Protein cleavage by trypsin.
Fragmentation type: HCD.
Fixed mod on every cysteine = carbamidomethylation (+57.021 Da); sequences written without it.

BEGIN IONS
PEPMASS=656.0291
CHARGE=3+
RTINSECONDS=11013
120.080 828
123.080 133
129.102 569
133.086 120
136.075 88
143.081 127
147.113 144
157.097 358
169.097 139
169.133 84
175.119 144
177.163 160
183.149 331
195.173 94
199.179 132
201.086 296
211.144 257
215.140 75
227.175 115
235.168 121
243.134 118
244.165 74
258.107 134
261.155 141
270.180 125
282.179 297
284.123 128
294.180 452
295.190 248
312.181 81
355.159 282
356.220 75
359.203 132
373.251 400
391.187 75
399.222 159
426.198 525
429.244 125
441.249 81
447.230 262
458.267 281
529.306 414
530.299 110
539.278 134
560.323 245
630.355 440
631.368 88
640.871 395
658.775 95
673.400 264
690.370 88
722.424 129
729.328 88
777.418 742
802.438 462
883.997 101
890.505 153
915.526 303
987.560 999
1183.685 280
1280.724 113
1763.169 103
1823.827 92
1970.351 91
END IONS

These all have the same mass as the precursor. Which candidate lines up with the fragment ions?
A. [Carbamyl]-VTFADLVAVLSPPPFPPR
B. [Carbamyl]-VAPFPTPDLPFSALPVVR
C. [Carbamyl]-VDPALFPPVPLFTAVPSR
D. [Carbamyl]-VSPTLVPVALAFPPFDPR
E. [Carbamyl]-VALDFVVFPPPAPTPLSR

Answer: C

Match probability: 99%
Explained peaks:
imm F 120.08
b1 143.08
int. PA 169.10
y1 175.12
int. PL-CO 183.15
int. PL 211.14
b2 258.11
int. PAL 282.18
int. DPA 284.12
int. PPV 294.18
b3 355.16
y3 359.20
b4 426.20
y4-NH3 441.25
y4 458.27
y5 529.31
int. PLFTA 530.30
b5 539.28
y6 630.36
y12^2 640.87
y7 777.42
y8 890.51
y9 987.56
y11 1183.69
y12 1280.72